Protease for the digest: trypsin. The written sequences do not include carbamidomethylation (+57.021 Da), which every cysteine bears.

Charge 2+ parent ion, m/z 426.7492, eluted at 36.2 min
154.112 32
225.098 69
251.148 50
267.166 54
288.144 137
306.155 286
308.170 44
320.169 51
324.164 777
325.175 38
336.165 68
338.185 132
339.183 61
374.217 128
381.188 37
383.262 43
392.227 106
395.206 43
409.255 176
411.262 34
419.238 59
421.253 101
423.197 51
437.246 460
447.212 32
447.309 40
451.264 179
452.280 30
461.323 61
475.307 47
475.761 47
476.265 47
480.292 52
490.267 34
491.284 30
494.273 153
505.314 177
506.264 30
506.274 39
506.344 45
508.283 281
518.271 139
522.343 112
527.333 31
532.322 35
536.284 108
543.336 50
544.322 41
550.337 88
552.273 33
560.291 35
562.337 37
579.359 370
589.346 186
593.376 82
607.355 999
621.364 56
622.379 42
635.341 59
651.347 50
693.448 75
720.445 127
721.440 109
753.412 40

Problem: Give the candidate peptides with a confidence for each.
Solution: VSHLLGIN 99%

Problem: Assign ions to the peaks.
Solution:
- y7, 753.412
- b3, 324.164
- b4, 437.246
- b5, 550.337
- b6, 607.355
- b7, 720.445
- b3-H2O, 306.155
- b4-H2O, 419.238
- b5-H2O, 532.322
- b6-H2O, 589.346
- a4, 409.255
- a6, 579.359
- int SH, 225.098
- int HL, 251.148
- int HLLG, 421.253
- int SHLL, 451.264

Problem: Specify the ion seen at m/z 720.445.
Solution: The peak at m/z 720.445 is b7: the first 7 residues (VSHLLGI), charge 1+.

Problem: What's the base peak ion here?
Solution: That's b6 at m/z 607.355, in other words the first 6 residues (VSHLLG), charge 1+.

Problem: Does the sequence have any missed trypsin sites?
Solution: No missed cleavages.